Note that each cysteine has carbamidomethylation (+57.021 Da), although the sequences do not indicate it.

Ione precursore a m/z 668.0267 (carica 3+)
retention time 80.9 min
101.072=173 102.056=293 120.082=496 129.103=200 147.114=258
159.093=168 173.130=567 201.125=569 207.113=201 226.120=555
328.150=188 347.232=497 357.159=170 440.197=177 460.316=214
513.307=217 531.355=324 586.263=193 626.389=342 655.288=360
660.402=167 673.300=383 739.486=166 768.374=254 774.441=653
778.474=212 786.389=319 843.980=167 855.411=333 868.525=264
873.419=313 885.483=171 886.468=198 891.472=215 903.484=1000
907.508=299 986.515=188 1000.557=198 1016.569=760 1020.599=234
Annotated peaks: 101.072 Q immonium, 102.056 E immonium, 129.103 y1-H2O, 147.114 y1, 173.130 a2, 201.125 b2, 226.120 int PQ, 347.232 y3, 357.159 int PQM, 460.316 y4, 531.355 y5, 660.402 y6, 673.300 int PQMTQS, 768.374 b7-H2O, 774.441 y7, 786.389 b7, 855.411 b8-H2O, 873.419 b8, 903.484 y8, 1016.569 y9
Proposed sequence: LSPQMTQSLLENEALSLK
Confidence in the match: near certain
Close rivals: n/a
Mods: none; Molecular formula: C86H148N22O30S; Theoretical neutral mass: 2001.0452 Da; Mass error: +6.5 ppm; Backbone bonds with an ion: 11 of 17; From protein: Netrin receptor UNC5C (UNC5C, O95185); Position in protein: 501-518

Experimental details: The sample was prepared from Homo sapiens. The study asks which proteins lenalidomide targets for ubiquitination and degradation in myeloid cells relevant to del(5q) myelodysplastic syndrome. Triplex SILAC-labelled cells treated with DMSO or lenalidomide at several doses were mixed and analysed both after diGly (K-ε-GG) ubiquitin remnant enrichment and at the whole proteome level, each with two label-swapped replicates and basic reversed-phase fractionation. Sample conditions: extract: whole proteome; method: triplex SILAC (light/medium/heavy), basic reversed-phase fractionation, Q Exactive; silac mix: light DMSO, medium lenalidomide 1 uM, heavy lenalidomide 10 uM; fraction: 16. Proteolysis was carried out with trypsin. Fragmentation technique: HCD.